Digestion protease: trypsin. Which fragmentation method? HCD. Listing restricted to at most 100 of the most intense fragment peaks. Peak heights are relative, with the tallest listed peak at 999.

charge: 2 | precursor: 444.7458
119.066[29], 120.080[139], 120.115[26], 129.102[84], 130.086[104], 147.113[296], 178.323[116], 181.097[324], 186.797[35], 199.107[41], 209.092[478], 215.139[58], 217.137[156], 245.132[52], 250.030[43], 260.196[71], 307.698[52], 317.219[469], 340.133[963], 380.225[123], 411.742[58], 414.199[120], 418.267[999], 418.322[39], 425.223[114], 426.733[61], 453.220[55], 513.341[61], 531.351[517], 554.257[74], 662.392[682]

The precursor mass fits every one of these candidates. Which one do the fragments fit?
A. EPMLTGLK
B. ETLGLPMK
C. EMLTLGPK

A, peptide EPMLTGLK. Number of matched b and y ions: 7 for A, 2 for B and 2 for C.

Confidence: almost certain
Peak annotations: 147.11 y1, 260.20 y2, 317.22 y3, 418.27 y4, 531.35 y5, 662.39 y6, 380.23 y7++, 129.10 y1-H2O, 130.09 y1-NH3, 513.34 y5-H2O, 209.09 b2-H2O, 340.13 b3-H2O, 453.22 b4-H2O, 199.11 a2, 215.14 internal-LT, 217.14 internal-ML-CO, 245.13 internal-ML